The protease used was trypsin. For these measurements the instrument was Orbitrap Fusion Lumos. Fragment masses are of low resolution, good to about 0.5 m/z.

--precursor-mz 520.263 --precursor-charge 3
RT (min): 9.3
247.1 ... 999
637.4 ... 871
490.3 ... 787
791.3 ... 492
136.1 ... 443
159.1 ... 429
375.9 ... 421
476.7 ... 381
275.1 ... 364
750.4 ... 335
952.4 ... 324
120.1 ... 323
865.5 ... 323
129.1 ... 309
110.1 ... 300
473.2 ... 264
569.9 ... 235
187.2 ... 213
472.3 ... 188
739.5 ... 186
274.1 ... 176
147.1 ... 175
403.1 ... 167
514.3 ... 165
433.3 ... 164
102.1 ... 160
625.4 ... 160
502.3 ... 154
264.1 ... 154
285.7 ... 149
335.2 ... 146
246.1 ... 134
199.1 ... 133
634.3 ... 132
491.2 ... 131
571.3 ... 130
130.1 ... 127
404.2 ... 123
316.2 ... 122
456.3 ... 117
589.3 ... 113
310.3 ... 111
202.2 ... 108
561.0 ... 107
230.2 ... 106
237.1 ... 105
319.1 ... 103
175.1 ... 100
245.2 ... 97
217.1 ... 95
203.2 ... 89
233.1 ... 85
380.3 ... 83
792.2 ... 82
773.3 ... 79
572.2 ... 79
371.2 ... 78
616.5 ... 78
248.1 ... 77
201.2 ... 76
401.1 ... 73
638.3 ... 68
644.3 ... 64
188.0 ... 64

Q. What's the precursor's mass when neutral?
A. Mass (neutral) 1557.767 Da, computed as (m/z − 1.00728) × 3.

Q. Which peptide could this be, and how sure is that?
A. QYESVSDLFNTKK
Confidence: 99%
Other contenders: none close

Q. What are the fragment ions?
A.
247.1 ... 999 ?
637.4 ... 871 y5+
490.3 ... 787 y4+
791.3 ... 492 ?
136.1 ... 443 immonium Y
159.1 ... 429 ?
375.9 ... 421 y6++
476.7 ... 381 y8++
275.1 ... 364 y2+
750.4 ... 335 y6+
952.4 ... 324 y8+
120.1 ... 323 immonium F
865.5 ... 323 y7+
129.1 ... 309 y1-H2O+
110.1 ... 300 ?
473.2 ... 264 y4-NH3+
569.9 ... 235 y10++
187.2 ... 213 ?
472.3 ... 188 y4-H2O+
739.5 ... 186 ?
274.1 ... 176 b2-H2O+
147.1 ... 175 y1+
403.1 ... 167 b3-H2O+
514.3 ... 165 parent-H2O+++
433.3 ... 164 y7++
102.1 ... 160 ?
625.4 ... 160 ?
502.3 ... 154 ?
264.1 ... 154 a2+
285.7 ... 149 ?
335.2 ... 146 ?
246.1 ... 134 ?
199.1 ... 133 ?
634.3 ... 132 ?
491.2 ... 131 y4+ M+1
571.3 ... 130 ?
130.1 ... 127 ?
404.2 ... 123 ?
316.2 ... 122 ?
456.3 ... 117 ?
589.3 ... 113 b5-H2O+
310.3 ... 111 ?
202.2 ... 108 ?
561.0 ... 107 ?
230.2 ... 106 ?
237.1 ... 105 ?
319.1 ... 103 y5++
175.1 ... 100 ?
245.2 ... 97 ?
217.1 ... 95 ?
203.2 ... 89 ?
233.1 ... 85 ?
380.3 ... 83 y10+++
792.2 ... 82 ?
773.3 ... 79 ?
572.2 ... 79 ?
371.2 ... 78 ?
616.5 ... 78 ?
248.1 ... 77 ?
201.2 ... 76 ?
401.1 ... 73 ?
638.3 ... 68 y5+ M+1
644.3 ... 64 ?
188.0 ... 64 ?

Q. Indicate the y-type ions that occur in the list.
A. y1, y2, y4, y5, y6, y7, y8 and y10.